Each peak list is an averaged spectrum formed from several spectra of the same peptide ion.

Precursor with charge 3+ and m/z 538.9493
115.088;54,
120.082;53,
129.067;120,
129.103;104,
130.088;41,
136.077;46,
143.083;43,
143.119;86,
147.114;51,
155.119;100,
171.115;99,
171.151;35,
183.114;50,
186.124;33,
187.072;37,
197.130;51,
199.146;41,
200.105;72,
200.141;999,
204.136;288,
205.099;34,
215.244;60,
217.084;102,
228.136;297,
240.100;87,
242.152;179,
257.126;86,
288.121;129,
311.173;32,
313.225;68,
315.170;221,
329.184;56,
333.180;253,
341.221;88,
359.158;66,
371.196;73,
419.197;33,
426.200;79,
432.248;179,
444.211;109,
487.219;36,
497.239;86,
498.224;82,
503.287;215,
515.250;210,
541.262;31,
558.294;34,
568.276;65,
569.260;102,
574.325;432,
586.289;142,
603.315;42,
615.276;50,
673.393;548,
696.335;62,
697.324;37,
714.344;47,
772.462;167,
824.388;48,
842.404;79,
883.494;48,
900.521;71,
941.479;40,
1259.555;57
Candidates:
- [+58.0055]-GLTDAAQQVVAAVEGK - confident
Modifications: carboxymethylation on the N-terminus | Chemical formula: C68H115N19O26 | Share of listed intensity explained: 46% | Cleavages seen: 9 of 15 | Protein: Succinate--CoA ligase [ADP-forming] subunit beta (sucC, P0A836) | Position in protein: 373-388
Peaks accounted for: {"129.10": "y1-H2O", "130.09": "y1-NH3", "147.11": "y1", "186.12": "y2-H2O", "204.14": "y2", "242.15": "internal VAA", "288.12": "internal TDA", "315.17": "y3-H2O", "333.18": "y3", "341.22": "internal VVAA", "359.16": "internal TDAA", "371.20": "internal AAVE", "432.25": "y4", "498.22": "b5-H2O", "503.29": "y5", "569.26": "b6-H2O", "574.33": "y6", "673.39": "y7", "697.32": "b7-H2O", "772.46": "y8", "883.49": "y9-NH3", "900.52": "y9"}

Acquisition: Sample origin: Escherichia coli. Fragmentation mode: HCD.